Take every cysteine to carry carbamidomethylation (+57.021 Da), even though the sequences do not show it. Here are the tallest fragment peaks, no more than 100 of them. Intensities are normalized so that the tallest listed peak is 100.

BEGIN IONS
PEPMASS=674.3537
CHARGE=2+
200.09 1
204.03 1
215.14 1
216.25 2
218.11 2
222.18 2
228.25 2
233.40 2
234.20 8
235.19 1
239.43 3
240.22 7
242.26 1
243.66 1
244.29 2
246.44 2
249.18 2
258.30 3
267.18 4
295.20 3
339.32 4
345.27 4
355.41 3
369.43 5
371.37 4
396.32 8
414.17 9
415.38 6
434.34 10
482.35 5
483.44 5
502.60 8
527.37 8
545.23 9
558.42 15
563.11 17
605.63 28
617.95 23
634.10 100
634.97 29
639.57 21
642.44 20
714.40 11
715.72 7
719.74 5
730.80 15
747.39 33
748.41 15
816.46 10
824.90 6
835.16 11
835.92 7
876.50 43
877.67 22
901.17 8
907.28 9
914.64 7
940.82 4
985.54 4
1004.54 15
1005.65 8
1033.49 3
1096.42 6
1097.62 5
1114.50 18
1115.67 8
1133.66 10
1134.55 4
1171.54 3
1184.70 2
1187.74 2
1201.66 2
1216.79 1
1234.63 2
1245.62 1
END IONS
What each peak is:
234.20	y2
434.34	y4
563.11	y5
634.10	y6
747.39	y7
876.50	y8
1004.54	y9
1133.66	y10
617.95	y11^2+
215.14	b2
714.40	b6
914.64	b8
985.54	b9
1114.50	b10
1201.66	b11
216.25	y2-18
345.27	y3-18
545.23	y5-18
1096.42	b10-18
634.97	y6 M+1
748.41	y7 M+1
877.67	y8 M+1
1005.65	y9 M+1
1134.55	y10 M+1
Interpretation: LTEKELAEAESK, confident, 99%
PTMs: none | Chemical formula: C57H98N14O23 | Intensity explained: 58% | Bond coverage: 11 of 11 | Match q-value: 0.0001

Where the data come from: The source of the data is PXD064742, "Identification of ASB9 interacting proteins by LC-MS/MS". Sample organism: Mus musculus. Recorded for this sample: material: testis lysate; treatment: immunoprecipitation with anti-ASB9 antibody; extract: ASB9 immunoprecipitate, in-gel digest. Enzymatic digestion was performed using trypsin. Spectra were acquired on LTQ Orbitrap Velos. Fragment m/z values are accurate only to about 0.5.